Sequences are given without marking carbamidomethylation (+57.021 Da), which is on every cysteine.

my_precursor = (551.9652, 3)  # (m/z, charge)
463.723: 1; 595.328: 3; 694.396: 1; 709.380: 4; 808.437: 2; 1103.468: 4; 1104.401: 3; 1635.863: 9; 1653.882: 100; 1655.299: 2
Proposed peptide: NRPINVNHYANK(hib)K
Estimated confidence: 35%
Measured neutral mass: 1652.874 Da
Interpreted peaks: 1653.882 [parent] | 709.380 [y5] | 595.328 [b5] | 808.437 [b7] | 694.396 [b6]

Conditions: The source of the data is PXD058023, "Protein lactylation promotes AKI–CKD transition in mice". Derived from Mus musculus. Experimental condition: material: kidney. Peptides were produced with trypsin as the protease. The peptides were measured on timsTOF Pro. Multiply charged fragments may be listed at their singly charged m/z, since the data were charge-deconvoluted.